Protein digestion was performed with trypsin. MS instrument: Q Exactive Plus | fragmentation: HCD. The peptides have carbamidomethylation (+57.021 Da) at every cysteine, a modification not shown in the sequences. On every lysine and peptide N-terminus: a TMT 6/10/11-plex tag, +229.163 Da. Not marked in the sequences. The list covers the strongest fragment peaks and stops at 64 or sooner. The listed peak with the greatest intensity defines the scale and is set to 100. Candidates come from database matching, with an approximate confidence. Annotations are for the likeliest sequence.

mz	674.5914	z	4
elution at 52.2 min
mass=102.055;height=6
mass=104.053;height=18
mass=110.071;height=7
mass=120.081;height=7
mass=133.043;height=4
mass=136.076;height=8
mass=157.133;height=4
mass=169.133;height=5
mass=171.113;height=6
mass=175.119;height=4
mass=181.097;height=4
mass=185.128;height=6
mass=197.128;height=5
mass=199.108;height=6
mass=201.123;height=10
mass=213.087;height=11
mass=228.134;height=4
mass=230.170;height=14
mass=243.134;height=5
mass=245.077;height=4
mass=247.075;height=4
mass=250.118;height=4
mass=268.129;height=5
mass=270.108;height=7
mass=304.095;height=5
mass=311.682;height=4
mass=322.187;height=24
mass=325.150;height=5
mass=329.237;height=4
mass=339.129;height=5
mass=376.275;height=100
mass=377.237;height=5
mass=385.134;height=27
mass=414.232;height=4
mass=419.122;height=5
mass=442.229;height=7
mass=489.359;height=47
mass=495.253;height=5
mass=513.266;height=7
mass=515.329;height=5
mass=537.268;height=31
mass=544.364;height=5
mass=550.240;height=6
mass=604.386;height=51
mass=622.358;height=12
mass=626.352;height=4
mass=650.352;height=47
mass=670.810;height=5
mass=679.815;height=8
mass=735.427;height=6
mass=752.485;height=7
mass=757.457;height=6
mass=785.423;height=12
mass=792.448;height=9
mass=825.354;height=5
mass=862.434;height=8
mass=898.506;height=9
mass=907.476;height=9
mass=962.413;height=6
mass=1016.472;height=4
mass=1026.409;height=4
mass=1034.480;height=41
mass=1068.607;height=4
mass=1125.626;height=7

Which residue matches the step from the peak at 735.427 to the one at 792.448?
The separation is 57.021, consistent with glycine (G) at residue mass 57.021.

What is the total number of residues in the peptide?
Its length is 21 residues.

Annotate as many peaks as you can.
376.275 -> y(1) | 604.386 -> y(3) | 489.359 -> y(2) | 650.352 -> b(3) | 1034.480 -> b(7) | 537.268 -> b(2) | 385.134 -> int(PDGD) | 104.053 -> immonium M | 230.170 -> intact tag | 622.358 -> a(3) | 213.087 -> int(PD) | 907.476 -> y(6) | 792.448 -> y(5) | 862.434 -> b(5) | 513.266 -> int(PTSGVA) | 442.229 -> int(PTSGV) | 120.081 -> immonium F | 270.108 -> int(PDG) | 102.055 -> immonium E | 171.113 -> int(VA) | 199.108 -> int(PT) | 185.128 -> int(AL) | 735.427 -> y(4) | 377.237 -> b(1) | 419.122 -> int(DGMD) | 304.095 -> int(DGM) | 243.134 -> int(LE) | 181.097 -> int(PT-H2O) | 157.133 -> int(AL-CO) | 1016.472 -> b(7)-H2O | 228.134 -> int(GVA) | 245.077 -> int(ED) | 133.043 -> immonium C(cam) | 247.075 -> int(MD)

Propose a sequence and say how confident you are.
FCIPDGDPTSGVALEDGMDIK
Confidence in the match: high, 99%
Could also be: nothing close

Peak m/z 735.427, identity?
m/z 735.427 is y(4): the last 4 residues (MDIK), charge 1+.

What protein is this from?
Gamma-glutamyltransferase family protein (E8L03_02690, A0ABX6NM64), residues 482 to 502; it is shared, with other genes numbering 1.

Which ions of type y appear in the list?
y1, y2, y3, y4, y5 and y6.

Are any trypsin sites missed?
The peptide contains none.